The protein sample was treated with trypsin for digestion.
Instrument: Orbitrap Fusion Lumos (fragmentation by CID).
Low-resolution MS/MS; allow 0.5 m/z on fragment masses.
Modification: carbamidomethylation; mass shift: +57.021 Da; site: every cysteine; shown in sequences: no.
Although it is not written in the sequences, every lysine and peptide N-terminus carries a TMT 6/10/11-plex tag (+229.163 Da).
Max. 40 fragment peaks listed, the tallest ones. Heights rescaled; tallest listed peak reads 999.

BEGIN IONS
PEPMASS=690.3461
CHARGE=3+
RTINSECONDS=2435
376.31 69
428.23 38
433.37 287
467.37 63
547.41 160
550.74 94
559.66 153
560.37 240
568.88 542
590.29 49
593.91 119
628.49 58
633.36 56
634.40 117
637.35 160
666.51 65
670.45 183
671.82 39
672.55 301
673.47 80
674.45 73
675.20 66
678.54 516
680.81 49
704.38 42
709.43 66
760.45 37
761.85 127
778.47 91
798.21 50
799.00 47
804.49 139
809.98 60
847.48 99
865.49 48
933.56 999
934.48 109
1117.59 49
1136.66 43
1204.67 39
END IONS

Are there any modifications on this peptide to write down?
No reportable modification.

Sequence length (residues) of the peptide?
A total of 16 residues.

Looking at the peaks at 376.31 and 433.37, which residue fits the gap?
Gap 57.06: glycine (G), residue mass 57.02.

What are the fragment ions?
  376.31 y1
  433.37 y2
  547.41 y3
  634.40 y4
  778.47 y6
  865.49 y7
  1136.66 y10
  568.88 y10++
  633.36 y11++
  798.21 y14++
  804.49 b5
  933.56 b6
  1117.59 b8
  1204.67 b9
  761.85 b13++
  760.45 y6-H2O
  593.91 b9-H2O++
  637.35 b10-H2O++
  709.43 b12-H2O++
  809.98 b14-H2O++
  847.48 b15++ or y7-H2O
  934.48 b6 13C

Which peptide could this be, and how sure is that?
MNESLEPSSSSGSNGK (0.99)

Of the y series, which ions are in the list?
y1, y2, y3, y4, y6, y7, y10, y11 and y14.

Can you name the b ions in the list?
b5, b6, b8, b9 and b13.